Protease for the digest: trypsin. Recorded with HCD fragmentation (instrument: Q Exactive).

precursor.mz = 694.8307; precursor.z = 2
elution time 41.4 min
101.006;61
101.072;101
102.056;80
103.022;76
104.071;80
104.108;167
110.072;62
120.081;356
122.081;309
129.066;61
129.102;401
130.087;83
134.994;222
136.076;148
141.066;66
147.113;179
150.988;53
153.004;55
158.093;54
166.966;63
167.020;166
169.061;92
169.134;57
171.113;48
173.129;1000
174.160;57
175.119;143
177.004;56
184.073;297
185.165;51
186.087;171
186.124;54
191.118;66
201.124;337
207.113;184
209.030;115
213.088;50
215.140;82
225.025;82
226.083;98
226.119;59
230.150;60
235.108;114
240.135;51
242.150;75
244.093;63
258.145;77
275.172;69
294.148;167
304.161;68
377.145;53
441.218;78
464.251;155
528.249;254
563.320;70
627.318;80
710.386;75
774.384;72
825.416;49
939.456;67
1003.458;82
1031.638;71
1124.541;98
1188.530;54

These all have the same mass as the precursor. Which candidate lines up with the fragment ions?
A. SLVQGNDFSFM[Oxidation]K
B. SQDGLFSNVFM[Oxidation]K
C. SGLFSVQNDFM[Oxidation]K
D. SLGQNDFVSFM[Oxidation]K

The peptide is SLGQNDFVSFM[Oxidation]K (D). Matching b and y ions: 6 for A, 3 for B, 4 for C and 10 for D.

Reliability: 99%
Ions assigned: 101.07 = immonium Q; 120.08 = immonium F; 129.10 = y1-H2O; 130.09 = y1-NH3; 147.11 = y1; 173.13 = a2; 201.12 = b2; 230.15 = a3; 240.14 = b3-H2O; 258.15 = b3; 294.15 = y2; 377.15 = int(NDF); 441.22 = y3; 464.25 = y4-CH4SO; 528.25 = y4; 563.32 = y5-CH4SO; 627.32 = y5; 710.39 = y6-CH4SO; 774.38 = y6; 825.42 = y7-CH4SO; 939.46 = y8-CH4SO; 1003.46 = y8; 1124.54 = y10-CH4SO; 1188.53 = y10